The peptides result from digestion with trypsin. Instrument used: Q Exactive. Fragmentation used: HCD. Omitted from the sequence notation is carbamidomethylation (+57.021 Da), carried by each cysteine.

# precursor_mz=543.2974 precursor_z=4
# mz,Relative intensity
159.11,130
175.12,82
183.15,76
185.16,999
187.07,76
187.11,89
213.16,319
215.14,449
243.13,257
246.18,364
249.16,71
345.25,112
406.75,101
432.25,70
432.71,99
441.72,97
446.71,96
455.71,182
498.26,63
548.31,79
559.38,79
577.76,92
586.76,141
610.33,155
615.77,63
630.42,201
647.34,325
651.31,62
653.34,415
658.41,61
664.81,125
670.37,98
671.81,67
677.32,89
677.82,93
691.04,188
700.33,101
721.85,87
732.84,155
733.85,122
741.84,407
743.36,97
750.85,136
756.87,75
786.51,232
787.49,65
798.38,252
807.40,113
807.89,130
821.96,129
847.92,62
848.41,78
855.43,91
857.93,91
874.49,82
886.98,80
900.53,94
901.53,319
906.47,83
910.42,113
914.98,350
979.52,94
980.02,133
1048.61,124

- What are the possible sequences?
  VLEGEFRPGHFDGVATIVVK (confidence 99%)

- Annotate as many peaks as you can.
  {"246.18": "y2", "345.25": "y3", "559.38": "y5", "630.42": "y6", "786.51": "y8", "901.53": "y9", "1048.61": "y10", "670.37": "y13(2+)", "821.96": "y15(2+)", "548.31": "y15(3+)", "914.98": "y17(2+)", "610.33": "y17(3+)", "979.52": "y18(2+)", "653.34": "y18(3+)", "691.04": "y19(3+)", "213.16": "b2", "906.47": "y17-NH3(2+)", "847.92": "b16-H2O(2+)", "848.41": "b16-NH3(2+)", "185.16": "a2", "187.07": "int EG", "215.14": "int TI", "243.13": "int LE", "980.02": "y18(2+) M+1"}